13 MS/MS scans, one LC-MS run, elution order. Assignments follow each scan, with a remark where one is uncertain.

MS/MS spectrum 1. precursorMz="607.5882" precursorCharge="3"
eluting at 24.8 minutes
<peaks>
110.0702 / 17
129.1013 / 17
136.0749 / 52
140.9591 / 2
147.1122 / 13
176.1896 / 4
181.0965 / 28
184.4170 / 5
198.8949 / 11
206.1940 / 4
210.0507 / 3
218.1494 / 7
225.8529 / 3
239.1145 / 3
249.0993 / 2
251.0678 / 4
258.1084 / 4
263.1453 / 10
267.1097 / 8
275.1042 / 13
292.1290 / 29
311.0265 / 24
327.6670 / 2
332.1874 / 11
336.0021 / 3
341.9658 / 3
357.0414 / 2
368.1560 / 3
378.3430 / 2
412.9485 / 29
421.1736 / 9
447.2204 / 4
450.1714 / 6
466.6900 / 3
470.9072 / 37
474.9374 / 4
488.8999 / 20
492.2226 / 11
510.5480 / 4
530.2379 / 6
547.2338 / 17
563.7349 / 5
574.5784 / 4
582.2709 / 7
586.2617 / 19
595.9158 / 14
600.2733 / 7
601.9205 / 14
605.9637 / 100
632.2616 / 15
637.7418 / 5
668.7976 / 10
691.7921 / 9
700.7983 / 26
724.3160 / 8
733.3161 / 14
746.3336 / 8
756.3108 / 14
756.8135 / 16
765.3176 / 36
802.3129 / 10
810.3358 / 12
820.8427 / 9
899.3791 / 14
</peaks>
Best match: YQEHTNTHDM(ox)TDNAK (99%)
Mods: oxidation on M10
Molecular formula: C73H109N23O30S
Precursor error: -0.2 ppm
Explained intensity: 46%
Bonds covered: 9 of 14
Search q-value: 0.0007
Taxon: Heligmosomoides polygyrus
Identified fragments:
imm. H: 110.0702
y1-H2O: 129.1013
imm. Y: 136.0749
y1: 147.1122
y2: 218.1494
b2-NH3: 275.1042
b2: 292.1290
y3: 332.1874
internal EHT: 368.1560
b3: 421.1736
y4: 447.2204
y13 3+: 510.5480
b9 2+: 563.7349
prec-NH3 3+: 601.9205
y11 2+: 632.2616
y12-CH4SO 2+: 668.7976
y12-H2O 2+: 691.7921
y12 2+: 700.7983
y13-CH4SO 2+: 733.3161
y7-CH4SO: 746.3336
y13-H2O 2+: 756.3108
y13-NH3 2+: 756.8135
y13 2+: 765.3176
b13 2+: 802.3129
y7: 810.3358
y14-NH3 2+: 820.8427

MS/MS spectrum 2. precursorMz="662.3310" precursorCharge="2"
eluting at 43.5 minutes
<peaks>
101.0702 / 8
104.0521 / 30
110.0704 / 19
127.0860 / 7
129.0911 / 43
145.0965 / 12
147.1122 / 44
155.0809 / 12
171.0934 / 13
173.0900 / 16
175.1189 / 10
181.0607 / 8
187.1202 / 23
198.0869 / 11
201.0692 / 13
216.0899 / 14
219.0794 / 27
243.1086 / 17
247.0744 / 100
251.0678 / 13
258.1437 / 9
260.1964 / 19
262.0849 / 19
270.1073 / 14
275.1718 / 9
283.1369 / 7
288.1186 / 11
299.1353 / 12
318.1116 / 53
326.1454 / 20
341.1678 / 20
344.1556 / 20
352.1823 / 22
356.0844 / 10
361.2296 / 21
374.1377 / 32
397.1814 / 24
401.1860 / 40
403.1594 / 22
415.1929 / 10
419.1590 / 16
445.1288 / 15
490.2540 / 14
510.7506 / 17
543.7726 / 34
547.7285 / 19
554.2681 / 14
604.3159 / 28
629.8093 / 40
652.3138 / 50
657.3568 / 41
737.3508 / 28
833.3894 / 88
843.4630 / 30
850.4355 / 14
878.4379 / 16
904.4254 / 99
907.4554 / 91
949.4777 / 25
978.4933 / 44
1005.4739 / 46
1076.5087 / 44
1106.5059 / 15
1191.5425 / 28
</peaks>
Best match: GANTAGLESM(ox)VQK selected as M+2 (90%)
Mods: oxidation on M10
Molecular formula: C53H92N16O21S
Explained intensity: 27%
Bonds covered: 7 of 12
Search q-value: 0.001
Taxon: Heligmosomoides polygyrus
Identified fragments:
a2: 101.0702
imm. M: 104.0521
y1: 147.1122
b3: 243.1086
y2-NH3: 258.1437
y2: 275.1718
b4-H2O: 326.1454
b4: 344.1556
b5-H2O: 397.1814
b5: 415.1929
prec-H2O 2+: 652.3138
y6: 737.3508
y8-CH4SO: 843.4630
y7: 850.4355
y8: 907.4554
y9: 978.4933

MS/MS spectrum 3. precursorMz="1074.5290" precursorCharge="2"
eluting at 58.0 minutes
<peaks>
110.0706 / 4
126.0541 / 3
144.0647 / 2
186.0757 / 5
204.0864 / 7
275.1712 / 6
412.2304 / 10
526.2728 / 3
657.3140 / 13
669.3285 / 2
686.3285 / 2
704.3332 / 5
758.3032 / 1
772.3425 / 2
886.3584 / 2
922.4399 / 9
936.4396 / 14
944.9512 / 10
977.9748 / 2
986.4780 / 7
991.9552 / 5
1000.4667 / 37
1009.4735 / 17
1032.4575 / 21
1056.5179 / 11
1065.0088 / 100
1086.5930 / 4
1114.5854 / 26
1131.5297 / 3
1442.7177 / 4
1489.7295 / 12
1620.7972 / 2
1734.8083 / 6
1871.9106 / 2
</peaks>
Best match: SSSANTRPTIVPYDMNHQK selected as M+2 (99%)
Mods: none
Molecular formula: C90H144N28O31S
Explained intensity: 78%
Bonds covered: 9 of 18
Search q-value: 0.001
Taxon: Heligmosomoides polygyrus
Identified fragments:
imm. H: 110.0706
y2: 275.1712
y3: 412.2304
y4: 526.2728
y5: 657.3140
b7-H2O: 686.3285
b7: 704.3332
y6: 772.3425
b17 2+: 936.4396
y17-NH3 2+: 977.9748
b18-NH3 2+: 991.9552
b18 2+: 1000.4667
y8: 1032.4575
prec-NH3 2+: 1065.0088
a11: 1086.5930
b11: 1114.5854
y9: 1131.5297
y12: 1442.7177
b14: 1489.7295
b16: 1734.8083

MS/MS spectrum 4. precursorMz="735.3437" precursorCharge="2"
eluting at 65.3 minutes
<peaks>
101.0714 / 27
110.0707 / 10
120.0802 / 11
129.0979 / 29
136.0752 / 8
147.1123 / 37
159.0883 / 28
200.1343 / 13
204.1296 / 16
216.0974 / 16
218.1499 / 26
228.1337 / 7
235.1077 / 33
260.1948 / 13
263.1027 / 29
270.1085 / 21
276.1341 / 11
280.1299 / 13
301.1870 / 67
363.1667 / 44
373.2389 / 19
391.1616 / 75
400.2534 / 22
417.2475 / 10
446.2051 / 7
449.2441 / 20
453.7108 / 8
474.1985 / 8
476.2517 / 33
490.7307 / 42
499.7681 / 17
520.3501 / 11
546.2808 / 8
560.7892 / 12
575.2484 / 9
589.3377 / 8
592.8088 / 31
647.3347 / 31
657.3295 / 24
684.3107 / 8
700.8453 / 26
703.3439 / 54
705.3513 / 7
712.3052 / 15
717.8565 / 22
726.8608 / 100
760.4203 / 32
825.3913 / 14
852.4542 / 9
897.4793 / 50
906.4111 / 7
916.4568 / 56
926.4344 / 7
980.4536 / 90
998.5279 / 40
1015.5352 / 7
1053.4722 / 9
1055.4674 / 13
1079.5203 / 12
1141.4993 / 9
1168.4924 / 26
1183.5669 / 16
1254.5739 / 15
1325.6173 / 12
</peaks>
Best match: unidentified

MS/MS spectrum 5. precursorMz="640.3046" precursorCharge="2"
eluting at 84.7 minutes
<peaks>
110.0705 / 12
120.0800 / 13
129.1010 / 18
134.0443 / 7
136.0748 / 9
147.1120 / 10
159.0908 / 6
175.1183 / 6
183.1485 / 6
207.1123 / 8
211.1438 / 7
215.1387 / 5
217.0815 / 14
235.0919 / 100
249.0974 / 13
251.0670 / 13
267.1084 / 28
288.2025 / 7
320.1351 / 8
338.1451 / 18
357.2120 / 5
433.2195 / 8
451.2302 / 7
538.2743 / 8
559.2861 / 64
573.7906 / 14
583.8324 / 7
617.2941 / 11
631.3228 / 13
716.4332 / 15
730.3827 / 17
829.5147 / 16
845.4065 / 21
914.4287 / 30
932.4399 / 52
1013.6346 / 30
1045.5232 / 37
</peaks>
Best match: KVEEMIDSITD (90%)
Mods: none
Molecular formula: C53H90N12O22S
Precursor error: -5.2 ppm
Explained intensity: 48%
Bonds covered: 7 of 10
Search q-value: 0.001
Taxon: Heligmosomoides polygyrus
Identified fragments:
y1: 134.0443
b2-NH3: 211.1438
internal IT: 215.1387
y2-H2O: 217.0815
y2: 235.0919
b3: 357.2120
b10 2+: 573.7906
b5: 617.2941
b6: 730.3827
b7: 845.4065
b8-H2O: 914.4287
b8: 932.4399
b9: 1045.5232

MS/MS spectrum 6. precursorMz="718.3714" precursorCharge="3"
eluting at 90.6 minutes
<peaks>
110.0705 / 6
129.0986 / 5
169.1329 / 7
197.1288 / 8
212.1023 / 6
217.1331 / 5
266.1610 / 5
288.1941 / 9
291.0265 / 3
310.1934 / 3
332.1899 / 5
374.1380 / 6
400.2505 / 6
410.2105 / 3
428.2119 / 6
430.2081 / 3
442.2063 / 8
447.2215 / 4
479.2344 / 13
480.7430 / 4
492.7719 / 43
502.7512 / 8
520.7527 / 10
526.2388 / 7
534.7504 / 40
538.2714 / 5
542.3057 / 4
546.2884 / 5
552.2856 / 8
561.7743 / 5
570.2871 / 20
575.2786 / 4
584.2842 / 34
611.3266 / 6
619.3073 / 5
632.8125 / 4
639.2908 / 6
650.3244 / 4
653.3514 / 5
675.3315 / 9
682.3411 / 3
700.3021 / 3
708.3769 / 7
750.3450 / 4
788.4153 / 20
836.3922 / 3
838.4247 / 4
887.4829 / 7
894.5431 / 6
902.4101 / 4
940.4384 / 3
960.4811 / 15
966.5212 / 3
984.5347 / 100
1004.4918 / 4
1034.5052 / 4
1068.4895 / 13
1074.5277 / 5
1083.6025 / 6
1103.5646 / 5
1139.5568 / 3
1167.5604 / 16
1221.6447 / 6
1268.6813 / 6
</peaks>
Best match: HKPEM(ox)PFGQVPVLEVDGQK selected as M+2 (70%) or HKP(ox)EMPFGQVPVLEVDGQK selected as M+2 (25%)
Taxon: Heligmosomoides polygyrus
Identified fragments, taking the likeliest candidate:
imm. H: 110.0705
internal VP-CO: 169.1329
internal VP: 197.1288
b2: 266.1610
y3: 332.1899
internal PEM(ox): 374.1380
internal PFGQ: 430.2081
b7 2+: 442.2063
y4: 447.2215
y9 2+: 492.7719
b9-NH3 2+: 526.2388
b9 2+: 534.7504
y10 2+: 542.3057
y5: 546.2884
b10-H2O 2+: 575.2786
b10 2+: 584.2842
b11 2+: 632.8125
b5: 639.2908
internal PVLEVD: 653.3514
y6: 675.3315
b12 2+: 682.3411
y13 2+: 708.3769
y7: 788.4153
y8: 887.4829
b8: 940.4384
y9-H2O: 966.5212
y9: 984.5347
b9-CH4SO: 1004.4918
b9: 1068.4895
y10: 1083.6025
b10-CH4SO: 1103.5646
b10: 1167.5604
y12: 1268.6813

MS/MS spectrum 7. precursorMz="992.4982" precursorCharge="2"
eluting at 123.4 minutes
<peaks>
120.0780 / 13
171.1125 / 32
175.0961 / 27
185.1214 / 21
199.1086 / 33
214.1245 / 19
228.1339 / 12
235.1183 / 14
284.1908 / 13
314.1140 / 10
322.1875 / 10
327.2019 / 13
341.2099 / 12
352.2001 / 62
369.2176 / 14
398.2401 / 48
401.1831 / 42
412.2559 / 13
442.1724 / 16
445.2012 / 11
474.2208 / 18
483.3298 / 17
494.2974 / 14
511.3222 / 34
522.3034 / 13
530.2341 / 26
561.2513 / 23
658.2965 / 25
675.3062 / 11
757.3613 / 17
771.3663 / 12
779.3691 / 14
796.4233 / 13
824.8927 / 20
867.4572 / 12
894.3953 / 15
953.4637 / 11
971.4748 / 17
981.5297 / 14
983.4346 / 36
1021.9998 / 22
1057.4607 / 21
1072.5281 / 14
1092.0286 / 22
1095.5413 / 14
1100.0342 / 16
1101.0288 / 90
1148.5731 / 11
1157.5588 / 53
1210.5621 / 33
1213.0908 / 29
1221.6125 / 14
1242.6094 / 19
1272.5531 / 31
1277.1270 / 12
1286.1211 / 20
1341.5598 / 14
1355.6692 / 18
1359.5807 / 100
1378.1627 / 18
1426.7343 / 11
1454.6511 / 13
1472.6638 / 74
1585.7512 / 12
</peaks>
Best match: ELSDLALFNGHLISPDDK (65%) or something unlisted (35%)
Identified fragments:
y4: 474.2208
y5: 561.2513
y10: 1095.5413
y11: 1242.6094
y13: 1426.7343

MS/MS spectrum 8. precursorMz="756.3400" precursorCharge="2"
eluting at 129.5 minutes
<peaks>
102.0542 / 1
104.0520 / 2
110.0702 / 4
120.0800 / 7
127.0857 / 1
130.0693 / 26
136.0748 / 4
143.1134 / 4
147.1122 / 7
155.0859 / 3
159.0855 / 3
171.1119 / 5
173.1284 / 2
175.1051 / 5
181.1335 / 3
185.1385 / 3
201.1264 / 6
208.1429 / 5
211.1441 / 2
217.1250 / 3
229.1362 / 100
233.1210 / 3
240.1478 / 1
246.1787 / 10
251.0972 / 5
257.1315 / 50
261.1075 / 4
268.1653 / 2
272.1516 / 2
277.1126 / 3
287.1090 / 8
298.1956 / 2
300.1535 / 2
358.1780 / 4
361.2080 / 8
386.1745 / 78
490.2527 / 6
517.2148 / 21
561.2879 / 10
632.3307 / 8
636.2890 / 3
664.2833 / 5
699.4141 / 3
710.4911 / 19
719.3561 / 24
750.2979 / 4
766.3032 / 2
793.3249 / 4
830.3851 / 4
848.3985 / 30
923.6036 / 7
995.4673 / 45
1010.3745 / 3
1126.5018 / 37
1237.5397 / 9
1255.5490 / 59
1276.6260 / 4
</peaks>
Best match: (+26)-VMEMFESAAEDVK (85%) or something unlisted (15%)
Mods: an acetaldehyde adduct on the N-terminus
Precursor error: -1.9 ppm
Explained intensity: 78%
Bonds covered: 11 of 12
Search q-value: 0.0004
Taxon: Heligmosomoides polygyrus
Identified fragments:
imm. E: 102.0542
imm. M: 104.0520
imm. F: 120.0800
y1: 147.1122
a2: 229.1362
y2: 246.1787
b2: 257.1315
a3: 358.1780
y3: 361.2080
b3: 386.1745
y4: 490.2527
b4: 517.2148
y5: 561.2879
y6: 632.3307
a5: 636.2890
b5: 664.2833
y7: 719.3561
b6: 793.3249
y8-H2O: 830.3851
y8: 848.3985
y9: 995.4673
y10: 1126.5018
y11-H2O: 1237.5397
y11: 1255.5490

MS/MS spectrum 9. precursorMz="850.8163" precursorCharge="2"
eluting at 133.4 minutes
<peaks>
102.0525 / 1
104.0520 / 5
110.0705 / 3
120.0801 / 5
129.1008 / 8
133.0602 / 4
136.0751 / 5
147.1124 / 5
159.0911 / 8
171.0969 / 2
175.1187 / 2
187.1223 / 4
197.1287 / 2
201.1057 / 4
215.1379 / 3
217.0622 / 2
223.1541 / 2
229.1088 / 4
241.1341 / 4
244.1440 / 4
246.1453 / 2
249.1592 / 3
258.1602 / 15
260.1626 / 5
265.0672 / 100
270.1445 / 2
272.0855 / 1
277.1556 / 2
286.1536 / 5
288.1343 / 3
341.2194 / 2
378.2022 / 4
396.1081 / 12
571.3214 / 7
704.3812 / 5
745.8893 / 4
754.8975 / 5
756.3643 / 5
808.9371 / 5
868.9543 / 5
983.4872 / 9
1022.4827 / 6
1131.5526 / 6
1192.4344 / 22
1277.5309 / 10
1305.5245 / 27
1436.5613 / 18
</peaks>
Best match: LNIYHDC(mmts)DDGIMPC(mmts) (80%) or something unlisted (20%)
Identified fragments:
imm. M: 104.0520
imm. H: 110.0705
imm. Y: 136.0751
internal IY-CO: 249.1592
y2: 265.0672
internal IY: 277.1556
b3: 341.2194
y3: 396.1081
b6: 756.3643
b10: 1192.4344
a11: 1277.5309
b11: 1305.5245
b12: 1436.5613

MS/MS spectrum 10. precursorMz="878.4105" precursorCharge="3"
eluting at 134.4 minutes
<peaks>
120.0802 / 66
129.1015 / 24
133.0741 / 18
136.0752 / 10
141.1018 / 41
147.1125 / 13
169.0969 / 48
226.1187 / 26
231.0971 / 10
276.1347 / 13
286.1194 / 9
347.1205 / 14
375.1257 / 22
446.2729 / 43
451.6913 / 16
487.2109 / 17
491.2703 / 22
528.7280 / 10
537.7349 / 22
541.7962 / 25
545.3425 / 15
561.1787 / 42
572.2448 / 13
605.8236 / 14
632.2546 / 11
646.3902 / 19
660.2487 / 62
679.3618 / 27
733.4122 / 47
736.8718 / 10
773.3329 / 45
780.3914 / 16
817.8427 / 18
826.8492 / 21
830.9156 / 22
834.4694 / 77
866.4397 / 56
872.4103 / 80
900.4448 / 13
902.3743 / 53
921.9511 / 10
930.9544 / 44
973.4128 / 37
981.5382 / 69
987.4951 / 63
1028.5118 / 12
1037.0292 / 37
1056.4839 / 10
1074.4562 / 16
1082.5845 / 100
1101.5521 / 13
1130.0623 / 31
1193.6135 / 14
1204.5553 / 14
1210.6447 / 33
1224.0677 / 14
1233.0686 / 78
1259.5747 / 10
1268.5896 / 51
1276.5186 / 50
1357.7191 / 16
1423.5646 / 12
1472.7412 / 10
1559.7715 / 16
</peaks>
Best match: PAGC(mmts)GEVLEATSDFQTFTSTVGNKK (99%)
Mods: methylthio (MMTS) blocking on C4
Molecular formula: C112H177N29O40S2
Precursor error: -2.0 ppm
Explained intensity: 85%
Bonds covered: 21 of 24
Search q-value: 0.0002
Taxon: Heligmosomoides polygyrus
Identified fragments:
imm. F: 120.0802
y1-H2O: 129.1015
a2: 141.1018
y1: 147.1125
b2: 169.0969
b3: 226.1187
internal FQ: 276.1347
y4: 446.2729
y9 2+: 491.2703
y10 2+: 541.7962
y5: 545.3425
b6: 561.1787
y11 2+: 605.8236
a7: 632.2546
y6: 646.3902
b7: 660.2487
y12 2+: 679.3618
y13 2+: 736.8718
b8: 773.3329
y14 2+: 780.3914
y15 2+: 830.9156
y8: 834.4694
y16 2+: 866.4397
prec-H2O 3+: 872.4103
b9: 902.3743
y17-H2O 2+: 921.9511
y17 2+: 930.9544
b10: 973.4128
y9: 981.5382
y18 2+: 987.4951
y19-NH3 2+: 1028.5118
y19 2+: 1037.0292
b11: 1074.4562
y10: 1082.5845
y20 2+: 1101.5521
y21 2+: 1130.0623
y11-NH3: 1193.6135
y22 2+: 1204.5553
y11: 1210.6447
y23-H2O 2+: 1224.0677
y23 2+: 1233.0686
y24-H2O 2+: 1259.5747
y24 2+: 1268.5896
b13: 1276.5186
y12: 1357.7191
y13: 1472.7412
y14: 1559.7715

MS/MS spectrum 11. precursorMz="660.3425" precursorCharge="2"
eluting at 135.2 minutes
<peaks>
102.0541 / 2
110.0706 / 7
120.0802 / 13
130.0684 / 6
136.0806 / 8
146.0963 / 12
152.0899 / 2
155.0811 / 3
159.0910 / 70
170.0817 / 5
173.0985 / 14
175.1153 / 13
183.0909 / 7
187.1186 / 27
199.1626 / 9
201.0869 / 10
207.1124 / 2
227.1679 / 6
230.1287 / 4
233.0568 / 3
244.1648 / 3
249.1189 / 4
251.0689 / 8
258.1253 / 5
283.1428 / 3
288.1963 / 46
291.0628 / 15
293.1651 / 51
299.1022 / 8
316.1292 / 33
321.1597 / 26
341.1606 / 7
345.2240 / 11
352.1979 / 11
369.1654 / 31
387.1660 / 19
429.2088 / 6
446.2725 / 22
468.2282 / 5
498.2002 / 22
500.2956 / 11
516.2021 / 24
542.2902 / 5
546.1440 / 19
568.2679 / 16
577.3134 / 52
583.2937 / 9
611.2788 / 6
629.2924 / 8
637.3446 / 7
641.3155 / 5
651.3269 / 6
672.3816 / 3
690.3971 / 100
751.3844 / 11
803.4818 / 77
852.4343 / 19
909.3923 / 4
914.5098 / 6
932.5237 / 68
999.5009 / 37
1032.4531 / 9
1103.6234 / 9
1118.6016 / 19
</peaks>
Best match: EAWEILMTGLR selected as M+1 (90%)
Mods: none
Molecular formula: C59H95N15O17S
Explained intensity: 50%
Bonds covered: 7 of 10
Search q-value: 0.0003
Identified fragments:
a1: 102.0541
imm. W: 159.0910
b2: 201.0869
internal AW-CO: 230.1287
internal AW: 258.1253
internal WE: 316.1292
y3: 345.2240
b3: 387.1660
y4: 446.2725
b4-H2O: 498.2002
y5: 577.3134
b5-H2O: 611.2788
b5: 629.2924
prec-NH3 2+: 651.3269
y6-H2O: 672.3816
y6: 690.3971
y7: 803.4818
y8-H2O: 914.5098
y8: 932.5237
y9: 1118.6016

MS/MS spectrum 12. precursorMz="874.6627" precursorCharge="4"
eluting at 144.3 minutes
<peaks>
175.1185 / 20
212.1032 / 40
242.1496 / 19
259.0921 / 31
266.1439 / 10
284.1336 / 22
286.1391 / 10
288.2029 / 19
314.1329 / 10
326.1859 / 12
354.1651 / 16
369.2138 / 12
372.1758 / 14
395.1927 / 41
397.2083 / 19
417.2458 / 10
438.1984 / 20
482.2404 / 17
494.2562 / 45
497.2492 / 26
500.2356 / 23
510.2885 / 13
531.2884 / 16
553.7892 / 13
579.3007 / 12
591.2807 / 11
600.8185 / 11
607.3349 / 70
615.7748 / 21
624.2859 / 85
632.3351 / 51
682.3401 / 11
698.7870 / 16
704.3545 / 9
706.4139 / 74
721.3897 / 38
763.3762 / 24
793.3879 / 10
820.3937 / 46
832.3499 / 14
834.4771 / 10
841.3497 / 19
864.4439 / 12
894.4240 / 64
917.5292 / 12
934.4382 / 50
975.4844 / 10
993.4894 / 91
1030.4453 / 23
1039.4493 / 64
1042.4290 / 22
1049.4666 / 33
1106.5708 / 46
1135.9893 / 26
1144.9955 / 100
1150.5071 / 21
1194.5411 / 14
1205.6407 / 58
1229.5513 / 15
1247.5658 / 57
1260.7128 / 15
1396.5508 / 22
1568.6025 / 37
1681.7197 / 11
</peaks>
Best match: EEIQPPAEVIVPNPEGIIGDC(mmts)PTDNGMTNEIR selected as M+2 (98%)
Mods: methylthio (MMTS) blocking on C21
Molecular formula: C147H237N39O53S3
Explained intensity: 76%
Bonds covered: 22 of 31
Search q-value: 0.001
Taxon: Heligmosomoides polygyrus
Identified fragments:
y1: 175.1185
internal PN: 212.1032
internal IQ: 242.1496
b2: 259.0921
y4 2+: 266.1439
internal IGD: 286.1391
y2: 288.2029
internal PTD: 314.1329
b3-H2O: 354.1651
b3: 372.1758
internal PPAE: 395.1927
internal PAEV: 397.2083
y3: 417.2458
internal PNPE: 438.1984
internal PPAEV: 494.2562
b4: 500.2356
internal PAEVI: 510.2885
y4: 531.2884
y11-NH3 2+: 615.7748
y11 2+: 624.2859
y5: 632.3351
y12 2+: 698.7870
y6: 763.3762
y7: 820.3937
y15-H2O 2+: 832.3499
y15 2+: 841.3497
b8: 894.4240
y8: 934.4382
b9-H2O: 975.4844
b9: 993.4894
y19-H2O 2+: 1030.4453
y19 2+: 1039.4493
y9: 1049.4666
b10: 1106.5708
y21-H2O 2+: 1135.9893
y21 2+: 1144.9955
y10: 1150.5071
y22 2+: 1194.5411
b11: 1205.6407
y11-H2O: 1229.5513
y11: 1247.5658
y12: 1396.5508
y14: 1568.6025

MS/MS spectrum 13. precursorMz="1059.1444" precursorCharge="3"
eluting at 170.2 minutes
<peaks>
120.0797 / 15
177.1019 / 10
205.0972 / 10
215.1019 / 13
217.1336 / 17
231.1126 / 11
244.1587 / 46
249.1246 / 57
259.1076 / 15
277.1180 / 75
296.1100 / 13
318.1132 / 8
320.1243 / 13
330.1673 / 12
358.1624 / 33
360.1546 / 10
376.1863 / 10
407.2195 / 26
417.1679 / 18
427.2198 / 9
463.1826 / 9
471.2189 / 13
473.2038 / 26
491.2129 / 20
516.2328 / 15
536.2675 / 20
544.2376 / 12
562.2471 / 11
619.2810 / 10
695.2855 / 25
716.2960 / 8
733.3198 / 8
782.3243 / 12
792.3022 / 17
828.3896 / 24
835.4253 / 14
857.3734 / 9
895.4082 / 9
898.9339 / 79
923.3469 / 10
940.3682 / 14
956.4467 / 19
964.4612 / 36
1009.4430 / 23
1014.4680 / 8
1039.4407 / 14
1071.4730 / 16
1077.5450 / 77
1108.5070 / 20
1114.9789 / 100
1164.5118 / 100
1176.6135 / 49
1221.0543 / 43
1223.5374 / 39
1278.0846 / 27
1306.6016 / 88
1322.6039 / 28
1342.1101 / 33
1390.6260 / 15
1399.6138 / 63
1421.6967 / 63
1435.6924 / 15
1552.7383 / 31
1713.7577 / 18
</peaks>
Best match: EFVDAGNLVSDDVVC(mmts)ELVDVNLNKDEC(mmts)K selected as M+2 (99%)
Mods: methylthio (MMTS) blocking on C15 and methylthio (MMTS) blocking on C27
Molecular formula: C132H213N33O49S4
Explained intensity: 58%
Bonds covered: 19 of 27
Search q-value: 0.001
Taxon: Heligmosomoides polygyrus
Identified fragments:
imm. F: 120.0797
internal VD: 215.1019
a2: 249.1246
b2-H2O: 259.1076
b2: 277.1180
y2: 296.1100
b3: 376.1863
b4-H2O: 473.2038
b4: 491.2129
b5-H2O: 544.2376
b5: 562.2471
b6: 619.2810
b7-NH3: 716.2960
b7: 733.3198
y6: 782.3243
b8-H2O: 828.3896
y14 2+: 857.3734
y7: 895.4082
y16 2+: 956.4467
y8: 1009.4430
y18 2+: 1071.4730
y9: 1108.5070
y19 2+: 1114.9789
y20 2+: 1164.5118
y21 2+: 1221.0543
y10: 1223.5374
y22 2+: 1278.0846
y23 2+: 1306.6016
y11: 1322.6039
y24 2+: 1342.1101
y25-H2O 2+: 1390.6260
y25 2+: 1399.6138
y12: 1435.6924
y14: 1713.7577

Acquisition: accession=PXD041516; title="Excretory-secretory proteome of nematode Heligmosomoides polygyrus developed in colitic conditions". Species: Heligmosomoides polygyrus bakeri. The study compares the excretory-secretory proteins of Heligmosomoides polygyrus bakeri fourth-stage larvae, males and females, that developed in mice with dextran sulphate sodium-induced colitis or in untreated control mice. Larvae were collected six days after infection, cultured by sex, and their secreted proteins identified by LC-MS/MS. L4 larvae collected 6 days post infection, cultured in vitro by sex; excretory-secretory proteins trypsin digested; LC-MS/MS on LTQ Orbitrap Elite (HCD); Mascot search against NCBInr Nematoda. Sample conditions: material: excretory-secretory products; time: L4 stage (6 days post infection). The digesting enzyme was trypsin. Acquisition instrument: LTQ Orbitrap Elite.